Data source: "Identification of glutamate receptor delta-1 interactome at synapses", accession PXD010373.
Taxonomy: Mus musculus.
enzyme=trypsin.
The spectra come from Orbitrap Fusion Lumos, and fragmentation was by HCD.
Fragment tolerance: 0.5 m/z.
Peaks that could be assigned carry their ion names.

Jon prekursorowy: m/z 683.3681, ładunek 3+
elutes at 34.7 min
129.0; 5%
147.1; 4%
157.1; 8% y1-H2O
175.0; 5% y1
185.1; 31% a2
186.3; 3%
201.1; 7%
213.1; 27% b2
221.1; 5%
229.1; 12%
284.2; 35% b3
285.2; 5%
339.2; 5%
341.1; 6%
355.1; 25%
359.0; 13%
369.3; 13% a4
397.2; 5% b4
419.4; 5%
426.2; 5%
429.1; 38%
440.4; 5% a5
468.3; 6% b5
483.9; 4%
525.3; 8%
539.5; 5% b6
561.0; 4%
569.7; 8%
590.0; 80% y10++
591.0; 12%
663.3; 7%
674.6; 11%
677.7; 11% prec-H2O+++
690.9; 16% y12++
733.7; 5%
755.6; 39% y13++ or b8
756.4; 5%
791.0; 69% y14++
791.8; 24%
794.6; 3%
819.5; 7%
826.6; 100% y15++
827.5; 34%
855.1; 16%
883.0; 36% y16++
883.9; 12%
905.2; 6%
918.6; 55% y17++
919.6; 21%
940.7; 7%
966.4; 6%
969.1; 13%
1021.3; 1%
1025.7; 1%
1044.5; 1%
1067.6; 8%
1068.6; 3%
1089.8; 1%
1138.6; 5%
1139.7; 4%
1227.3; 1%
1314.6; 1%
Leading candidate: VLALAAESDPNVRTEGHLR
Confidence in the match: 0.99
PTMs: none
Monoisotopic mass: 2047.0811 Da
Precursor mass error: +0.7 ppm
Explained intensity: 59%
Bonds covered: 8 of 18
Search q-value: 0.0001
Residues whose order the peaks leave open: V1-L2, S8-D9, P10-L18